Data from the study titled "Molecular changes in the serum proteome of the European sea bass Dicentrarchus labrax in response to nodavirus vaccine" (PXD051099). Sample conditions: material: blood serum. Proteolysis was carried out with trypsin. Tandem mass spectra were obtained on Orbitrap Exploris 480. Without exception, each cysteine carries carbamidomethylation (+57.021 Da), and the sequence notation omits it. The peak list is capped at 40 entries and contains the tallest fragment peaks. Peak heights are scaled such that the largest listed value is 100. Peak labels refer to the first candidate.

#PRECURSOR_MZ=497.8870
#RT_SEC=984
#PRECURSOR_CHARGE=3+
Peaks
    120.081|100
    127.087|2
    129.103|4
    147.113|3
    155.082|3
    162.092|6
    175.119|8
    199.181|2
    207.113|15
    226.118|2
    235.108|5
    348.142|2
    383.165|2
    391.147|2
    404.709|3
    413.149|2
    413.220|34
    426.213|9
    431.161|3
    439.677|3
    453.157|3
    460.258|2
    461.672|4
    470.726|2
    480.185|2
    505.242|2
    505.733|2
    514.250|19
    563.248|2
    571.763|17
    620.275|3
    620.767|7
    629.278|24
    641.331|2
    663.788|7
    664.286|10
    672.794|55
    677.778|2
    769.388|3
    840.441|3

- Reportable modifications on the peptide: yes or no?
  No modifications to list.

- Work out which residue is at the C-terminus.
  R, arginine.

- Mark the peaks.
  175.119 -> y1+, 413.220 -> y6++, 514.250 -> y8++, 571.763 -> y9++, 629.278 -> y10++, 672.794 -> y11++, 235.108 -> b2+, 404.709 -> y6-NH3++, 505.242 -> y8-H2O++, 505.733 -> y8-NH3++, 563.248 -> y9-NH3++, 620.275 -> y10-H2O++, 620.767 -> y10-NH3++, 663.788 -> y11-H2O++, 664.286 -> y11-NH3++, 207.113 -> a2+, 120.081 -> imm(F)

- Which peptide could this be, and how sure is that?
  * FSDDSDHVERER [99%]

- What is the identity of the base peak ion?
  The signal at m/z 120.081 corresponds to imm(F), namely the immonium ion of phenylalanine.